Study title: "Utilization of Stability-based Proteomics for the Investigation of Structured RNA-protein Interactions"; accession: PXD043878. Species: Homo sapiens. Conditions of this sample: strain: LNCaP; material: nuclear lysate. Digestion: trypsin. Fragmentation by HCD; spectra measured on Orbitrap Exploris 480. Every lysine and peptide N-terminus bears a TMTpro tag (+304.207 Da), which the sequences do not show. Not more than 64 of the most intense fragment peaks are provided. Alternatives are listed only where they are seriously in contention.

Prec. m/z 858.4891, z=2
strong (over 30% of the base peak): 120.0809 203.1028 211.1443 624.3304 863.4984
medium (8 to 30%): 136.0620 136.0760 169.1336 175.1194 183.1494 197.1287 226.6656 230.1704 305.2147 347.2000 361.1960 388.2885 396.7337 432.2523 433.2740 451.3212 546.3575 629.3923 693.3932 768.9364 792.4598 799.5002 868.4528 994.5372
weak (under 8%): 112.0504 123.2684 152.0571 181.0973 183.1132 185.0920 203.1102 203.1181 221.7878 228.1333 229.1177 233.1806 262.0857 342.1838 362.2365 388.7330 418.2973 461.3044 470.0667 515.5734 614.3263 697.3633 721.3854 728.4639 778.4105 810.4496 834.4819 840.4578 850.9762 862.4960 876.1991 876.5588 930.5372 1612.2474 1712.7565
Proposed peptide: QLM[+15.9949]VAMPLLPVPS (near certain)
Mods: oxidation on M3 | Monoisotopic mass: 1714.9686 Da | Error: -2.9 ppm | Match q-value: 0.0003 | Species: Homo sapiens | Order not shown by the fragments: P7-V11, P12-S13
Assigned peaks: y2+ at 203.1028; b1+ at 433.2740; b2+ at 546.3575; b3+ at 693.3932; b4+ at 792.4598; b5+ at 863.4984; b6+ at 994.5372; y2-H2O+ at 185.0920; b3-CH4SO+ at 629.3923; b4-CH4SO+ at 728.4639; b5-CH4SO+ at 799.5002; b6-CH4SO+ at 930.5372; internal MPL at 342.1838; intact tag at 305.2147